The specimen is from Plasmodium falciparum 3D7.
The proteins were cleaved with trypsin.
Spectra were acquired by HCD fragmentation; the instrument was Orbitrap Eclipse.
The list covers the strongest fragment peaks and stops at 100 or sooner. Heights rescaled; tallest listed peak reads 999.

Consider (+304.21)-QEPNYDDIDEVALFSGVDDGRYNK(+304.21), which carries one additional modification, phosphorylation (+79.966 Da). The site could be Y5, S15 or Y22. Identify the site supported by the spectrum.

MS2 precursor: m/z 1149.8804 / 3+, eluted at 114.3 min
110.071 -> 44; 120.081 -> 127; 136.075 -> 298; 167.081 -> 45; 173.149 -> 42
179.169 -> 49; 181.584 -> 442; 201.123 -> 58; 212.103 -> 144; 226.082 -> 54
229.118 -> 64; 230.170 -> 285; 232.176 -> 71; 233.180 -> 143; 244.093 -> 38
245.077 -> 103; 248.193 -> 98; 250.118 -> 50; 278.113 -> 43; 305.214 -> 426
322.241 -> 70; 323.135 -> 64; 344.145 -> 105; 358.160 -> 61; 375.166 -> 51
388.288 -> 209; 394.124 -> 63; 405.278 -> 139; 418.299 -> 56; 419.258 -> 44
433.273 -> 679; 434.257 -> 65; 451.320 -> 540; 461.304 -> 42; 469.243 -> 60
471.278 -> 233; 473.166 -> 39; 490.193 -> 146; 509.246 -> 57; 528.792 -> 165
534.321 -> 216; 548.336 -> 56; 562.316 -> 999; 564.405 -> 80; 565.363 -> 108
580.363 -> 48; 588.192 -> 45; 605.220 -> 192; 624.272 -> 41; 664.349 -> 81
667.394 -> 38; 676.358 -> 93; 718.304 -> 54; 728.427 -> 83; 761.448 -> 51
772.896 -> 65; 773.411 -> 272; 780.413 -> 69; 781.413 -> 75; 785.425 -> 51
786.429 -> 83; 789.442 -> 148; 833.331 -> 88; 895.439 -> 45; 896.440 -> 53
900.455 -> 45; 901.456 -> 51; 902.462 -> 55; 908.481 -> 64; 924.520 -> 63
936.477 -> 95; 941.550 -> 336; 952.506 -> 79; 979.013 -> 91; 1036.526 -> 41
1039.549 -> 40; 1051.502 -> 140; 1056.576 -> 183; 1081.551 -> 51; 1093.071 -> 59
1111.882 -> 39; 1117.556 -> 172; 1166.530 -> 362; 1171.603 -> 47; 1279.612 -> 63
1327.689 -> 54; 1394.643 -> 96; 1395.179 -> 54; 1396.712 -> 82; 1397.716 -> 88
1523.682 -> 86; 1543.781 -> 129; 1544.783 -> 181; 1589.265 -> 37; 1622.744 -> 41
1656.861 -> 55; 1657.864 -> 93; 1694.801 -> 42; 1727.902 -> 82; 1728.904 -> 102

The residue carrying it is S15: (+304.21)-QEPNYDDIDEVALFS(+79.97)GVDDGRYNK(+304.21). What is seen for y5²⁺ at 471.278, y5 at 941.550 and y6 at 1056.576 fits S15 and does not fit Y22. There is a fit between b6 at 1051.502, b7 at 1166.530 and b9 at 1394.643 and S15, and none between b6 at 1051.502, b7 at 1166.530 and b9 at 1394.643 and Y5.

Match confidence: 0.99
Assigned peaks:
* 120.081 = Imm-F
* 136.075 = Imm-Y
* 201.123 = internal-DI-CO
* 212.103 = internal-PN
* 229.118 = internal-DI
* 245.077 = internal-DE
* 250.118 = internal-NY-CO
* 278.113 = internal-NY
* 305.214 = cleaved tag
* 344.145 = internal-DDI
* 358.160 = internal-IDE
* 375.166 = internal-PNY
* 394.124 = internal-YDD
* 405.278 = a1
* 433.273 = b1
* 434.257 = y4-NH3²⁺
* 451.320 = y1
* 471.278 = y5²⁺
* 490.193 = internal-PNYD
* 528.792 = y6²⁺
* 534.321 = a2
* 548.336 = y2-NH3
* 562.316 = b2
* 565.363 = y2
* 605.220 = internal-PNYDD
* 664.349 = y9²⁺
* 718.304 = internal-PNYDDI
* 728.427 = y3
* 773.411 = b4
* 908.481 = a5
* 924.520 = y5-NH3
* 936.477 = b5
* 941.550 = y5
* 1039.549 = y6-NH3
* 1051.502 = b6
* 1056.576 = y6
* 1166.530 = b7
* 1171.603 = y7
* 1279.612 = b8
* 1327.689 = y9
* 1394.643 = b9
* 1396.712 = y10-H3PO4
* 1397.716 = y10-H3PO4 iso1
* 1523.682 = b10
* 1543.781 = y11-H3PO4
* 1544.783 = y11-H3PO4 iso1
* 1622.744 = b11
* 1656.861 = y12-H3PO4
* 1657.864 = y12-H3PO4 iso1
* 1727.902 = y13-H3PO4
* 1728.904 = y13-H3PO4 iso1